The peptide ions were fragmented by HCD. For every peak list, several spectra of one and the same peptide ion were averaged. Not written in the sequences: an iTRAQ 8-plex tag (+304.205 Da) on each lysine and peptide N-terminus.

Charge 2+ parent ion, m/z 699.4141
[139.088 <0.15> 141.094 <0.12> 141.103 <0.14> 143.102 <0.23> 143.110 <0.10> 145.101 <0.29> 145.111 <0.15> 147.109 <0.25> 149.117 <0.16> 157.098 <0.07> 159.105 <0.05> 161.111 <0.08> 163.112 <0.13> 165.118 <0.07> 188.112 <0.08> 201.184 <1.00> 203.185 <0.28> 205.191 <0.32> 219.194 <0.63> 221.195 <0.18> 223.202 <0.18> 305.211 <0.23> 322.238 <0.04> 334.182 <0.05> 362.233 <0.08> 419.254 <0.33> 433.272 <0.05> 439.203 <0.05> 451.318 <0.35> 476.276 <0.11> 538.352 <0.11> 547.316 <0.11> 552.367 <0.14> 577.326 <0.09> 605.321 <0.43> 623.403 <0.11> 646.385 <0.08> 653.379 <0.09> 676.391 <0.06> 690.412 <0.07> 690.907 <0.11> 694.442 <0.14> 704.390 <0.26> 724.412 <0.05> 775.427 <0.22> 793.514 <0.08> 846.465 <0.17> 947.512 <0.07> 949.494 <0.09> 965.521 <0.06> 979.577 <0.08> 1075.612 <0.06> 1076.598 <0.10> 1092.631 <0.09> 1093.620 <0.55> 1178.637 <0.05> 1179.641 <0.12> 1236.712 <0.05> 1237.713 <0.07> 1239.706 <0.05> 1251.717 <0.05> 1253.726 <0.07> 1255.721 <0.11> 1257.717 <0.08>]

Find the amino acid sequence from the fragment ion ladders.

The precursor, m/z 699.4141 with charge state 2+, has neutral mass 1396.814 Da.

y series from the C-terminal end, starting value H2O + H+ (19.018):
y1 451.318: +432.300 = K(+304.21)
y2 552.367: +101.049 = T
y3 623.403: +71.036 = A
y4 694.442: +71.039 = A
y5 793.514: +99.072 = V
y? 979.577: +186.063 = a gap that fits W, or A + D, or E + G (order open)
The last y ion falls 418.24 short of MH+, which corresponds to N with the terminal +304.21

We read the b series from the N-terminus, starting from a proton (1.007):
b1 419.254: +418.247 = N with the terminal +304.21
b2 476.276: +57.022 = G
b3 605.321: +129.045 = E
b4 704.390: +99.069 = V
b5 775.427: +71.037 = A
b6 846.465: +71.038 = A
b7 947.512: +101.047 = T
Interval from the last b ion to the full peptide (MH+ less H2O): 432.30 = K(+304.21)

We match the spectrum to NGEVAATK, calculated mass 1396.814 Da.

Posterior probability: 99%
Ion assignments: whole tag = 305.211, b1 = 419.254, y1 = 451.318, b2 = 476.276, y2 = 552.367, a3 = 577.326, b3 = 605.321, y3 = 623.403, a4 = 676.391, precursor-H2O^2 = 690.412, precursor-NH3^2 = 690.907, y4 = 694.442, b4 = 704.390, b5 = 775.427, y5 = 793.514, b6 = 846.465, b7 = 947.512, y7 = 979.577